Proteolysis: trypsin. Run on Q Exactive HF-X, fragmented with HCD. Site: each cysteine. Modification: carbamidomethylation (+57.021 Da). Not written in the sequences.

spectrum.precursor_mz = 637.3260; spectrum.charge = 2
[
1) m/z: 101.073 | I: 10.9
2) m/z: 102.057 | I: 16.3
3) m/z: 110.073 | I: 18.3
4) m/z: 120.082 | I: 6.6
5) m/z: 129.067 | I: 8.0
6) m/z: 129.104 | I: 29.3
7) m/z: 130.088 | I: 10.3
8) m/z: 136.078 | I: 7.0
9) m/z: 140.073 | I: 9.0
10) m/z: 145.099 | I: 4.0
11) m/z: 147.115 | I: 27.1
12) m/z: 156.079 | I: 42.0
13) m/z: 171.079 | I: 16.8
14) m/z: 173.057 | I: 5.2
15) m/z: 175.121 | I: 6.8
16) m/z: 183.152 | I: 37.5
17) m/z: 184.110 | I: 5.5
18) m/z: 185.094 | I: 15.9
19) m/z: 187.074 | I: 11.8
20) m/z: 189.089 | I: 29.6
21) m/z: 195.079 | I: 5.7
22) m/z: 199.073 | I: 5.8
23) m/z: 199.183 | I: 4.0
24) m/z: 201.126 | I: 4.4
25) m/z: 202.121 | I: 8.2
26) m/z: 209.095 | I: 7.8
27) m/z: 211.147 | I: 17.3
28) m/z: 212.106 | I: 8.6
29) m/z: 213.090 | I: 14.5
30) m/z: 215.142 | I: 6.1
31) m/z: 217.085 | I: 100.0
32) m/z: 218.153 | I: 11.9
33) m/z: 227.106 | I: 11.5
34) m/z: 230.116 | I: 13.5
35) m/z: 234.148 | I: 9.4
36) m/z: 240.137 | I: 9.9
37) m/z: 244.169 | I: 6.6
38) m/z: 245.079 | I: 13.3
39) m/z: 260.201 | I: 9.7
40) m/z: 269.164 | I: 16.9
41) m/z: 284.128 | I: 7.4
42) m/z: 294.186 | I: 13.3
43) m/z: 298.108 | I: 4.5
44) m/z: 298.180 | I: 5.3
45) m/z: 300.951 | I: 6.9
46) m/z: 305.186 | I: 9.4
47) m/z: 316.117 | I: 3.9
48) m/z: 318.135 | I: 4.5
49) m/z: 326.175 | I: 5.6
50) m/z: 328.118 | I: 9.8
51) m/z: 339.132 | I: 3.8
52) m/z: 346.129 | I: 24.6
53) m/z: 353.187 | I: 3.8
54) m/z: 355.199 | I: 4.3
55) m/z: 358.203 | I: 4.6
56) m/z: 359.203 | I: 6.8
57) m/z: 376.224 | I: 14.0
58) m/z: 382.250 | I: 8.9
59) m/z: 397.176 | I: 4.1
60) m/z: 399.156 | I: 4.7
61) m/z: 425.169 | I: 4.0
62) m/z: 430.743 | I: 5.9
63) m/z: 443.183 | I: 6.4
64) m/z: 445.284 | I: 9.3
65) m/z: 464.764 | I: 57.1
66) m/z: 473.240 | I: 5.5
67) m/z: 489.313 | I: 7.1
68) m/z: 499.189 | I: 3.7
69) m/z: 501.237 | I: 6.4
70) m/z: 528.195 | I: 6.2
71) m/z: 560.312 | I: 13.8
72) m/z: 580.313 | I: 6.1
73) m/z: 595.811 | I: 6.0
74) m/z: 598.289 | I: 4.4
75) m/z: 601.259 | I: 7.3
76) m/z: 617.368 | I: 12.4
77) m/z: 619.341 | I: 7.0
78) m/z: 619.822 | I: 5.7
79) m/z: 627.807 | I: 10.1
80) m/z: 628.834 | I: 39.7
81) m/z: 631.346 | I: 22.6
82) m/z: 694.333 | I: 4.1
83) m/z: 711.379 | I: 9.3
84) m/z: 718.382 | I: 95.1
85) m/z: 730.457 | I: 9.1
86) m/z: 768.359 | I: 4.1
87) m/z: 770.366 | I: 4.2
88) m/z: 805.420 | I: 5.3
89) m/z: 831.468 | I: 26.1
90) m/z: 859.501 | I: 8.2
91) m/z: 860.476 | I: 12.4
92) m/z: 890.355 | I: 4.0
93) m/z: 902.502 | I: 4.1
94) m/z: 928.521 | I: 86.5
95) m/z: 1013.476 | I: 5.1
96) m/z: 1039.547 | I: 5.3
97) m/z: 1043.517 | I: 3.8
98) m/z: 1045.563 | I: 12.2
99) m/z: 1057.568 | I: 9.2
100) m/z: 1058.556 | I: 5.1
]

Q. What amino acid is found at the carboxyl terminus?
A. It is lysine (K).

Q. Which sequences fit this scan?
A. TDEPISADNIAK
Match confidence: 99%
Other candidates: none in contention

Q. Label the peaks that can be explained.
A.
* 217.085 = b2
* 718.382 = y7
* 928.521 = y9
* 464.764 = y9(2+)
* 183.152 = int PI-CO
* 189.089 = a2
* 129.104 = y1-H2O
* 147.115 = y1
* 831.468 = y8
* 346.129 = b3
* 631.346 = y6
* 211.147 = int PI
* 102.057 = imm(E)
* 560.312 = y5
* 245.079 = int DE
* 218.153 = y2
* 187.074 = int AD
* 227.106 = int EP
* 130.088 = y1-NH3
* 328.118 = b3-H2O
* 445.284 = y4
* 1057.568 = y10
* 209.095 = int EP-H2O
* 443.183 = b4
* 199.073 = b2-H2O
* 1039.547 = y10-H2O
* 298.180 = int PIS
* 318.135 = a3
* 598.289 = int PISADN
* 201.126 = y2-NH3
* 425.169 = b4-H2O